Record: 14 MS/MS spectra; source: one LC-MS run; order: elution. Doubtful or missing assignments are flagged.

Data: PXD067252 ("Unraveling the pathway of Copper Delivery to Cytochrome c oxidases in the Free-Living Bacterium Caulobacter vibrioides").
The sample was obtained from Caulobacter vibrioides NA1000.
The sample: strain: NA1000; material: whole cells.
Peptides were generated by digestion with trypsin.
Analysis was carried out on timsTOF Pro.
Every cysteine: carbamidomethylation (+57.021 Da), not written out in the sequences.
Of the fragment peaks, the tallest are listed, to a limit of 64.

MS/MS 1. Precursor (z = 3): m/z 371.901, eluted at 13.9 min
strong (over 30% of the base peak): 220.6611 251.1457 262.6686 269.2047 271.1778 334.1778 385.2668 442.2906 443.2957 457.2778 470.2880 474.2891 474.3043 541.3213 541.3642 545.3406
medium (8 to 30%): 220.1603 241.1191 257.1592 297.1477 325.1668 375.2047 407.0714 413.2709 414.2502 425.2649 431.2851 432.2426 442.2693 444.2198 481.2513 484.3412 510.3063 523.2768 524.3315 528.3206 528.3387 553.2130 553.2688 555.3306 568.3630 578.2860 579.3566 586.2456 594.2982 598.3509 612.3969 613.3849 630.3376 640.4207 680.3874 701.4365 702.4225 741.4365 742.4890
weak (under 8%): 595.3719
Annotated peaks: y(4) (474.30), y(5) +A (545.34), y(7) +GV (701.44), b(4) (470.29), b(7) +VAT (741.44), y(2)-NH3 (257.16), y(4)-NH3 (457.28), y(5)-NH3 (528.32), a(3) (385.27), a(4) (442.29)
Top candidate: RKQGVATVVR
Conf.: 0.98
Could also be: none close
Backbone bonds with an ion: 5 of 9
Measured neutral mass: 1112.681 Da

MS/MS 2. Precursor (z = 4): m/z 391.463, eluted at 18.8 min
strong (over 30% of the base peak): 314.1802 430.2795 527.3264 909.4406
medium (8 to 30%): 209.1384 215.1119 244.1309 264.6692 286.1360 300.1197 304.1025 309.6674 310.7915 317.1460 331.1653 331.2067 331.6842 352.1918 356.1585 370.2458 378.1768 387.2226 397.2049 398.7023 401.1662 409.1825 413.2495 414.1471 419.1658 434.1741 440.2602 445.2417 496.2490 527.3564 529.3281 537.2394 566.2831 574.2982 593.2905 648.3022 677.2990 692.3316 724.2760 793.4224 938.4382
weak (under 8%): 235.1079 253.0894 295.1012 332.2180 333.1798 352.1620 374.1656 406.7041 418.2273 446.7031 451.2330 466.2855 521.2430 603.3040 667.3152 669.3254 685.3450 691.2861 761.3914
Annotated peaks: y(3) +VGR (331.21), y(4) +V (430.28), y(5) +P (527.33), b(2) +DK (244.13), b(6) (685.35), y(2)-NH3 (215.11), y(3)-NH3 (314.18), y(4)-NH3 (413.25), PSD internal (300.12), DHV internal (352.16)
Top candidate: DKEKPSDHVPVVGR
Conf.: 0.90
Could also be: none close
Backbone bonds with an ion: 5 of 13
Measured neutral mass: 1561.823 Da

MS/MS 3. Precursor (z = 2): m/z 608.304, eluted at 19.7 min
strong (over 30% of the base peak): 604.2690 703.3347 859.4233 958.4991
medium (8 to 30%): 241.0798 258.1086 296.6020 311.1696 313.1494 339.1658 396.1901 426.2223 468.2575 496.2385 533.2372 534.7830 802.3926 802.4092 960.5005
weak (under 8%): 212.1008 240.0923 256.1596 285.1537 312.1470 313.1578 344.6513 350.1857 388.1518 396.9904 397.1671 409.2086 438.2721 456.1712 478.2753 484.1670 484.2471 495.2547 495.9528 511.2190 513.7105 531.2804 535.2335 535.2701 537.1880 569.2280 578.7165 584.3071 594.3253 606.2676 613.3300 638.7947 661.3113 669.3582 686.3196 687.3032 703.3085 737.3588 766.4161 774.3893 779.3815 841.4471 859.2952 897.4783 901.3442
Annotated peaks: y(4) (533.24), y(5) +A (604.27), y(6) +V (703.33), y(7) +V (802.41), y(8) +G (859.42), y(9) +V (958.50), b(2) +EQ (258.11), y(3)-NH3 (388.15), y(6)-NH3 (686.32), y(10)-H2O^2+ (534.78), y(10)-NH3^2+ (535.27), b(2)-NH3 (241.08), b(3)-H2O (339.17), b(4)-H2O (396.19), b(4)-NH3 (397.17), b(5)-H2O (495.25), b(5)-NH3 (496.24), b(6)-H2O (594.33), QVG internal (285.15)
Top candidate: EQVGVVAQDDR
Conf.: 0.99
Could also be: none close
Backbone bonds with an ion: 6 of 10
Measured neutral mass: 1214.593 Da

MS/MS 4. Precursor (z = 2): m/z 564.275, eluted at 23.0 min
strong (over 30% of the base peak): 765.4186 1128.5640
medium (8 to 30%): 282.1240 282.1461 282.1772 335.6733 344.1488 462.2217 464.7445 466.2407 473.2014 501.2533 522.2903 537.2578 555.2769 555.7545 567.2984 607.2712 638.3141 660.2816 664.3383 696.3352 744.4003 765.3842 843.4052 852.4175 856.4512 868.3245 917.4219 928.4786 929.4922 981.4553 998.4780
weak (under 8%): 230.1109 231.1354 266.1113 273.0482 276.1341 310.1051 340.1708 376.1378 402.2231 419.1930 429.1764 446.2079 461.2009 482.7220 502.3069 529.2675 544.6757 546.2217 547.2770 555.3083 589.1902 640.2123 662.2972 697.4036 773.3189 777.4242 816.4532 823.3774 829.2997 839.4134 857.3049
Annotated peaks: y(4) (466.24), y(5)^2+ +P (282.15), y(6) +T (664.34), y(7) +T (765.38), y(8) +S (852.42), b(2) +QF (276.13), b(4)-H2O (446.21), p-H2O^2+ (555.28), p-NH3^2+ (555.75)
Top candidate: QFSTTPGAYR
Conf.: 0.99
Could also be: none close
Backbone bonds with an ion: 5 of 9
Measured neutral mass: 1126.535 Da

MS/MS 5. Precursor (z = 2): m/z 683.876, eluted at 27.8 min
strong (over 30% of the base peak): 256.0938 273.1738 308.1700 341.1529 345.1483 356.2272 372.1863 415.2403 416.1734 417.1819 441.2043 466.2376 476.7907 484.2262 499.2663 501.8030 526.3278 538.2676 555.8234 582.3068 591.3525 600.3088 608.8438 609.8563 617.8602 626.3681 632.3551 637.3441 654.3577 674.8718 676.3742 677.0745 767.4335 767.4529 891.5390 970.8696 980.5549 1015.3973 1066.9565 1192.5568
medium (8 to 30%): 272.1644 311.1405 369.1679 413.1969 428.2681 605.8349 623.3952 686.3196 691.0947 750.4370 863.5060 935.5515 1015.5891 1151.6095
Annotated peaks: y(3) +RPR (428.27), y(5) +PE (654.36), y(6) +L (767.45), y(12)^2+ (626.37), b(5) (416.17), b(7) +AL (600.31), y(5)-NH3 (637.34), y(6)-NH3 (750.44), y(7)-NH3 (863.51), y(12)-NH3^2+ (617.86), p-H2O^2+ (674.87)
Top candidate: DAAGTALLPERPR
Conf.: 0.90
Could also be: none close
Backbone bonds with an ion: 5 of 12
Measured neutral mass: 1365.737 Da

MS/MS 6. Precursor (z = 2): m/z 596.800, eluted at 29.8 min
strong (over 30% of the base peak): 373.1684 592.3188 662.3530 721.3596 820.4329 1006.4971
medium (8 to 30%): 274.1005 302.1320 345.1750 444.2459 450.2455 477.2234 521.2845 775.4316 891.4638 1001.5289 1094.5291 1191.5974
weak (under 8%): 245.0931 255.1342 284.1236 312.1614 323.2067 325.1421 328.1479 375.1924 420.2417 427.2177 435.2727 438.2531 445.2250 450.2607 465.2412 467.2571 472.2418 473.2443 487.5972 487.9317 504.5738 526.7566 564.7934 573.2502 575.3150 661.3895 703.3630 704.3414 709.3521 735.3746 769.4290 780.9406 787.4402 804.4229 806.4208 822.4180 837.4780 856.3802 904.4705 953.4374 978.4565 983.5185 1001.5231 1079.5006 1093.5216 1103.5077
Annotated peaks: y(3) +FQR (450.25), y(4) +A (521.28), y(5) +A (592.32), y(6) +E (721.36), y(7) +V (820.43), y(8) +A (891.46), y(9) +D (1006.50), y(10) +S (1093.52), b(3) +VSD (302.13), b(4) +A (373.17), b(5) +V (472.24), y(6)-H2O (703.36), y(6)-NH3 (704.34), b(3)-H2O (284.12), a(4) (345.18), a(5) (444.25), SDA internal (274.10)
Top candidate: VSDAVEAAFQR
Conf.: 0.99
Could also be: none close
Backbone bonds with an ion: 8 of 10
Measured neutral mass: 1191.585 Da

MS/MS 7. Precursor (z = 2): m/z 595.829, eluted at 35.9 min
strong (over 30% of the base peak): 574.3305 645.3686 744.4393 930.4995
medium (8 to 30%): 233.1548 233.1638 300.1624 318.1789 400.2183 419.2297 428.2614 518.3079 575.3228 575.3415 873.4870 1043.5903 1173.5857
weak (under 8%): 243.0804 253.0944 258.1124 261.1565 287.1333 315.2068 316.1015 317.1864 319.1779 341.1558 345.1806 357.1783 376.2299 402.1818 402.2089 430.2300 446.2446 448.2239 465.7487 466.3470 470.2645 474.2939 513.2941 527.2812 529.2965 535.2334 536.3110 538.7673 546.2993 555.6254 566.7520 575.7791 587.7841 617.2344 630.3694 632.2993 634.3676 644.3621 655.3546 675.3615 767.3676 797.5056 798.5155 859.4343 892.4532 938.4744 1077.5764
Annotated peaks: y(6) (574.33), y(7) +A (645.37), y(8) +V (744.44), y(9) +E (873.49), y(10) +G (930.50), y(10)^2+ (465.75), y(11) +L (1043.59), b(2) +FL (261.16), b(3) +G (318.18), b(5) +EV (546.30), y(3)-NH3 (300.16), y(11)-H2O^2+ (513.29), a(2) (233.16), GEVA internal (357.18)
Top candidate: FLGEVAGLSAAR
Conf.: 0.99
Could also be: none close
Backbone bonds with an ion: 6 of 11
Measured neutral mass: 1189.643 Da

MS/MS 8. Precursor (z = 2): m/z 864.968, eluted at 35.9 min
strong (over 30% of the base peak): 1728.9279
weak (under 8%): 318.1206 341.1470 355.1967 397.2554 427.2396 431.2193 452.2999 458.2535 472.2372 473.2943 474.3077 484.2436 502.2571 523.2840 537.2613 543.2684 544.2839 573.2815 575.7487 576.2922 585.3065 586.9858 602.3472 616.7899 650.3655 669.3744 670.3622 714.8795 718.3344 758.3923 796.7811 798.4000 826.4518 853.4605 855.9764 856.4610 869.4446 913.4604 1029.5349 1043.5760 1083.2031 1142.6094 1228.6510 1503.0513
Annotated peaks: y(4) (473.29), y(5) +E (602.35), y(10) (1043.58), b(4) (431.22), b(5) +A (502.26), b(6) +A (573.28), y(5)-NH3 (585.31), y(8)-NH3 (826.45), b(5)-H2O (484.24), p-H2O^2+ (855.98), p-NH3^2+ (856.46)
Top candidate: LTSEAALAEGALEAARR
Conf.: 0.90
Could also be: none close
Backbone bonds with an ion: 6 of 16
Measured neutral mass: 1727.921 Da

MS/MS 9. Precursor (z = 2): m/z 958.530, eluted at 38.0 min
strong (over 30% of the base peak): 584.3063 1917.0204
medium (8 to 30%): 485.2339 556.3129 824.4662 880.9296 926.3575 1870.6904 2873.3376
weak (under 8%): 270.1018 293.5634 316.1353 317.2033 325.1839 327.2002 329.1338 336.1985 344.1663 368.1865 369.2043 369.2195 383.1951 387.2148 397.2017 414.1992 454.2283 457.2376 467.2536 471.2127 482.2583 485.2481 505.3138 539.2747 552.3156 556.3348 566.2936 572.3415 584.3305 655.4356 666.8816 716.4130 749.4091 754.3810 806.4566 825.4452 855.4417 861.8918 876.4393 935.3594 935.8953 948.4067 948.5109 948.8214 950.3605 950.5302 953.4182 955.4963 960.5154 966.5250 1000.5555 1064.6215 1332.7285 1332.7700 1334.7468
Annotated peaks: y(10) (950.53), y(14) (1332.77), y(14)^2+ (666.88), y(15)^2+ +V (716.41), b(5) (414.20), b(6) +A (485.23), b(7) +V (584.31), b(11) (966.53), y(4)-NH3 (369.22), y(10)-NH3^2+ (467.25), b(7)-H2O (566.29), b(11)-H2O (948.51), a(6) (457.24), a(7) (556.31)
Top candidate: GLGDAAVPATIPAPVEAAPAK
Conf.: 0.60
Could also be: none close
Measured neutral mass: 1915.045 Da

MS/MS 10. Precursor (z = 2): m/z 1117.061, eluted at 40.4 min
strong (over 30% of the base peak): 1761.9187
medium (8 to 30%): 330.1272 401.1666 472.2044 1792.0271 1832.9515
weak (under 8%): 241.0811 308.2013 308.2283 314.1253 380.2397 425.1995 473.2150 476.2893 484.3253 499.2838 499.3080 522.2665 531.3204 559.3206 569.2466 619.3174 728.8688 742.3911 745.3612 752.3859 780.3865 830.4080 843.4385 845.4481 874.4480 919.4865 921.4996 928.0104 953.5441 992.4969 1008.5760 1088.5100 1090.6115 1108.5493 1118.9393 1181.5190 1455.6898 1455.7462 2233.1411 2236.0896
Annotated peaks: y(5) (499.31), y(7) +QD (742.39), y(8) +T (843.44), y(17) (1761.92), y(18) +A (1832.95), b(3) +[Acetyl]-TDA (330.13), b(4) +A (401.17), b(5) +A (472.20), b(6) +P (569.25), b(2)-H2O (241.08), p-NH3^2+ (1108.55)
Top candidate: [Acetyl]-TDAAAPPLPNASELTQDGPAVR
Conf.: 0.90
Could also be: none close
Backbone bonds with an ion: 7 of 21
Measured neutral mass: 2232.107 Da

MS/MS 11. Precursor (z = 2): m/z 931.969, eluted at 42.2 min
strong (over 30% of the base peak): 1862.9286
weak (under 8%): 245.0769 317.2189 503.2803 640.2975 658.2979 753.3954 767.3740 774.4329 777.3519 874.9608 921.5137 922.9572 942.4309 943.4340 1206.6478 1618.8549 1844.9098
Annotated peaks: y(3) +GLK (317.22), y(5) +AD (503.28), y(8) +SAI (774.43), y(9) +F (921.51), y(14)^2+ (753.40), y(15) +I (1618.85), b(2) +DE (245.08), b(6) (658.30), b(8) +HF (942.43), b(6)-H2O (640.30), b(7)-H2O (777.35), p-H2O^2+ (922.96), p (1862.93), b(8) isotope (943.43)
Top candidate: DEIAQTHFFSAIADGLK
Conf.: 0.90
Could also be: none close
Backbone bonds with an ion: 7 of 16
Measured neutral mass: 1861.923 Da

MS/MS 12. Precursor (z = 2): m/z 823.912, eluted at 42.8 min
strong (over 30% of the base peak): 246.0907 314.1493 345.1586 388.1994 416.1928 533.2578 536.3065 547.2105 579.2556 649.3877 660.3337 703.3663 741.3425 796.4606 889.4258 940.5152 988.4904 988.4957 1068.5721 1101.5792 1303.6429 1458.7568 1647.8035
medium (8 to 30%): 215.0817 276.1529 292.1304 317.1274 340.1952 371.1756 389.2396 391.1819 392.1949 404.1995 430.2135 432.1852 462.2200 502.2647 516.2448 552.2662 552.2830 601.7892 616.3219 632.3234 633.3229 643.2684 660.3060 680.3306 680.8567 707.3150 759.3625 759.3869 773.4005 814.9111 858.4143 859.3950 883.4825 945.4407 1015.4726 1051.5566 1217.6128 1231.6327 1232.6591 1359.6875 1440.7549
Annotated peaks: y(2) +EK (276.15), y(3) +L (389.24), y(4) +F (536.31), y(5) +I (649.39), y(6) +F (796.46), y(7) +S (883.48), y(8) +G (940.52), y(9) +Q (1068.57), y(10) +Y (1231.63), y(10)^2+ (616.32), y(12) +GA (1359.69), y(13) +V (1458.76), b(4) (345.16), b(5) +A (416.19), b(6) +Y (579.26), b(7) +Q (707.32), y(9)-NH3 (1051.56), y(13)-H2O (1440.75), a(5) (388.20), p-H2O^2+ (814.91), GAY internal (292.13)
Top candidate: GMVGAYQGSFIFLEK
Conf.: 0.99
Could also be: none close
Backbone bonds with an ion: 12 of 14
Measured neutral mass: 1645.809 Da

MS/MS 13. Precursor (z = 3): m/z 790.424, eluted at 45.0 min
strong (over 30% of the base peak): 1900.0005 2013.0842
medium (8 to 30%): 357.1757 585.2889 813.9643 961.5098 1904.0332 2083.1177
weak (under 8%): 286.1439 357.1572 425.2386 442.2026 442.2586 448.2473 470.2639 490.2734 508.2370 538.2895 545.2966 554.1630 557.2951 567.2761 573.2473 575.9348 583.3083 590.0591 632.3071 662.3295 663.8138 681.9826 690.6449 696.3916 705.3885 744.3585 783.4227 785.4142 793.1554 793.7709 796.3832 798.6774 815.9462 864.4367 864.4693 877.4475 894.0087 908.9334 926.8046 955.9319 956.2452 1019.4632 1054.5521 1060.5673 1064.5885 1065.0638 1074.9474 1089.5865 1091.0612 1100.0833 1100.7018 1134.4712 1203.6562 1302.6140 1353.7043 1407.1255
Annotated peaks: y(4) (490.27), y(8) (864.44), y(9) +P (961.51), y(10) +K (1089.59), y(10)^2+ (545.30), y(15)^2+ (813.96), y(16)^2+ +T (864.47), y(18) +DG (1900.00), y(19) +I (2013.08), y(21)^2+ +DA (1100.08), b(3) +GLD (286.14), b(4) +A (357.18), b(5) +I (470.26), b(6) +D (585.29), y(21)-H2O^2+ (1091.06), b(6)-H2O (567.28), a(6) (557.30), PVLD internal (425.24)
Top candidate: GLDAIDGTPVLDIKPVMSGFAPR
Conf.: 0.99
Could also be: none close
Backbone bonds with an ion: 11 of 22
Measured neutral mass: 2368.250 Da

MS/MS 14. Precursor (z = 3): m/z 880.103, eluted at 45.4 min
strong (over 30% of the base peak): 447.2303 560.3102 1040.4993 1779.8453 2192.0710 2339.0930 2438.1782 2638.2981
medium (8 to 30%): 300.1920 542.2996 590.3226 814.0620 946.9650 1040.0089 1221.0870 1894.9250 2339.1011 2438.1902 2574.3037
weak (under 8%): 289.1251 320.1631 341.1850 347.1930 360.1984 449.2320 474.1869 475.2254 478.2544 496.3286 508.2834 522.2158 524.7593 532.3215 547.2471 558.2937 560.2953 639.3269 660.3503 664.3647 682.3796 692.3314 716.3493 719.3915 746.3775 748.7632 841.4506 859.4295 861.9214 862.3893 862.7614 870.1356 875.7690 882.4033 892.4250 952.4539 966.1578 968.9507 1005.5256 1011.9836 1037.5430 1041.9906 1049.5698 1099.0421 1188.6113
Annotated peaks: y(3) +EAK (347.19), y(5) +KD (590.32), y(9) (1049.57), y(16)^2+ (861.92), y(17) +G (1779.85), y(18)^2+ +I (946.97), y(20)^2+ +GE (1040.01), y(21) +I (2192.07), y(22) +M[Oxidation] (2339.10), y(23) +V (2438.18), b(3) +SIV (300.19), b(4) +M[Oxidation] (447.23), b(5) +I (560.31), b(7) +GE (746.38), b(5)-H2O (542.30), b(7)-CH4SO (682.38), b(8)-H2O (841.45), a(5) (532.32), p (2638.30), IVM[Oxidation] internal (360.20)
Top candidate: SIVM[Oxidation]IGEIGGSAEEEAAQFLKDEAK
Conf.: 0.90
Could also be: none close
Backbone bonds with an ion: 10 of 24
Measured neutral mass: 2637.287 Da